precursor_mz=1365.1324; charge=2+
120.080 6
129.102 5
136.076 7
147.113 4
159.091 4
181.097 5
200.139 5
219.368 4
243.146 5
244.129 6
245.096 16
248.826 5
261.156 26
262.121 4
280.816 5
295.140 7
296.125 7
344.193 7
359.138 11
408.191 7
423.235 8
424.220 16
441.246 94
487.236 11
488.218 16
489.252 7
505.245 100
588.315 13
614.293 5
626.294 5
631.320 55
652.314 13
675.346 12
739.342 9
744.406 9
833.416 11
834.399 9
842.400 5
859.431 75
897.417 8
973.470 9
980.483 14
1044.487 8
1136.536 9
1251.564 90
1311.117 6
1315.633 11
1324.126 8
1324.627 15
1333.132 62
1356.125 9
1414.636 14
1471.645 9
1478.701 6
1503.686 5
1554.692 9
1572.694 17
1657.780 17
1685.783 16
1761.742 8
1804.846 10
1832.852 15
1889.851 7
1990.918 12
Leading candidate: (ac)-RGFLDLDNYDYGTLFGTSFPM(ox)NK
Certainty: low
Measured neutral mass: 2728.250 Da
Fragment ions: immonium F = 120.080, y1-H2O = 129.102, immonium Y = 136.076, y1 = 147.113, y2-H2O = 243.146, y2-NH3 = 244.129, int. PM(ox) = 245.096, y2 = 261.156, y3-CH4SO = 344.193, int. PM(ox)N = 359.138, y3 = 408.191, y4-CH4SO = 441.246, y4-H2O = 487.236, y4-NH3 = 488.218, y4 = 505.245, y5-CH4SO = 588.315, b5-NH3 = 614.293, b5 = 631.320, y5 = 652.314, y6-CH4SO = 675.346, y6 = 739.342, b6 = 744.406, y8-CH4SO = 833.416, b14-H2O++ = 834.399, b7-NH3 = 842.400, b7 = 859.431, y8 = 897.417, b8 = 973.470, y9-CH4SO = 980.483, y9 = 1044.487, b9 = 1136.536, b10 = 1251.564, y12 = 1315.633, p-CH4SO++ = 1333.132, p-H2O++ = 1356.125, b11 = 1414.636, b12 = 1471.645, y13 = 1478.701, b13-H2O = 1554.692, b13 = 1572.694, a14 = 1657.780, b14 = 1685.783, a15 = 1804.846, b15 = 1832.852, b16 = 1889.851, b17 = 1990.918

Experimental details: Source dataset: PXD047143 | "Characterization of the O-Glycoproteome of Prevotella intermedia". This one is from Prevotella intermedia ATCC 25611 = DSM 20706. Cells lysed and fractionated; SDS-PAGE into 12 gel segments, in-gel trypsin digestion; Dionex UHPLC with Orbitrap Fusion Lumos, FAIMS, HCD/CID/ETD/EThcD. Recorded for this sample: strain: ATCC 25611. Digestion was done with trypsin. MS instrument: Orbitrap Fusion Lumos.